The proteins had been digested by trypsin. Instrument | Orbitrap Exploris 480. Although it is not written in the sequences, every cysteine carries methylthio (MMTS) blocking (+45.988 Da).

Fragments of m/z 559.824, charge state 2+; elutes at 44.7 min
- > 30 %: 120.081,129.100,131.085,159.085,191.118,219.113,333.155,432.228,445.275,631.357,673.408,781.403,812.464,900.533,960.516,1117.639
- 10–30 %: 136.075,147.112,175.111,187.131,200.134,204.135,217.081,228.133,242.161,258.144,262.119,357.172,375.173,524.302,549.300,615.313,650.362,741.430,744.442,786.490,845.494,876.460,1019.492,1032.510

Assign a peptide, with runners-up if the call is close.
1. AFNLLKPMGK [near certain]

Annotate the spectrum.
m/z 120.08: imm(F)
m/z 147.11: y_1
m/z 191.12: a_2
m/z 204.14: y_2
m/z 219.11: b_2
m/z 333.16: b_3
m/z 432.23: y_4
m/z 524.30: y_9 2+
m/z 673.41: y_6
m/z 786.49: y_7
m/z 900.53: y_8
Probable second peptide in the scan: SADTLWGIQK, 2+, precursor 559.80. Ions: y_4 445.28, y_5 631.36, y_6 744.44, y_8 960.52